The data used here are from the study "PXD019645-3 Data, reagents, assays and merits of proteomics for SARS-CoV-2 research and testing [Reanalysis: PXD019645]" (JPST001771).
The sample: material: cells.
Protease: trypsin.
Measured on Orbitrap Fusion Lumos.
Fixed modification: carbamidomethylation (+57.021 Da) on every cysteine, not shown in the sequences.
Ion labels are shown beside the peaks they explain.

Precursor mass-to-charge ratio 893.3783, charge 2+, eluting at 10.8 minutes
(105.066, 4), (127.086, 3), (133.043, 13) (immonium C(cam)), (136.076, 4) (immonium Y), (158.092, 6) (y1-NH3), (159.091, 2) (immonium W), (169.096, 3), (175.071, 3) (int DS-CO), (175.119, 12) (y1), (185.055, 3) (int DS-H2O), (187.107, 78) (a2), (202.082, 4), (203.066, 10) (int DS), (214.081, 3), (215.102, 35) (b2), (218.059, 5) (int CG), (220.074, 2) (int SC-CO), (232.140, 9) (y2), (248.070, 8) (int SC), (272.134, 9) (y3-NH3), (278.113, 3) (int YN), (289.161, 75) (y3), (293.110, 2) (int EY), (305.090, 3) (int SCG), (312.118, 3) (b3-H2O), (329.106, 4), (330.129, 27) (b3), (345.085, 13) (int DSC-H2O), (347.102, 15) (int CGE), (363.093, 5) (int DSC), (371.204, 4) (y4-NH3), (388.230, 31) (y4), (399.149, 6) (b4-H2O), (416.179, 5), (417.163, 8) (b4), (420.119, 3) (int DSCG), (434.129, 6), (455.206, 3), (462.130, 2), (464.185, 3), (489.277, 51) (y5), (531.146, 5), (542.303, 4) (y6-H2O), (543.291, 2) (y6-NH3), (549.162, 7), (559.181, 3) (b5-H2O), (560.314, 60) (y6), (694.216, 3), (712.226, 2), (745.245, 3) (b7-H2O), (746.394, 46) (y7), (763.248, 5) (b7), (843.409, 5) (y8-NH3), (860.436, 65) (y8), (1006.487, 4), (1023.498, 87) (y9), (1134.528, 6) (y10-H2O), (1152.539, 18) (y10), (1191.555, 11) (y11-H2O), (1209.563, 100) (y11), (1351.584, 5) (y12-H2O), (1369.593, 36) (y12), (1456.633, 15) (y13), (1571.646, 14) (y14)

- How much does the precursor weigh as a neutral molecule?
  Applying (m/z − 1.00728) × 2 yields 1784.742 Da.

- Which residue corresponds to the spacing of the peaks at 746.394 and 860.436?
  The gap is 114.042, which matches asparagine (N), residue mass 114.043.

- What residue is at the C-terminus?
  Arginine (R)

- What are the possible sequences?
  #1 DVDSCGEYNWATVGGR (prob. 0.99)

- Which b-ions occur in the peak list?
  b2, b3, b4 and b7.

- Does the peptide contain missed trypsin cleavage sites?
  Count: 0.

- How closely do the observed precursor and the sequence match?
  -0.2 ppm, based on a calculated m/z of 893.3785.

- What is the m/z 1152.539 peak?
  You are looking at y10 at m/z 1152.539, which corresponds to the last 10 residues (EYNWATVGGR), charge 1+.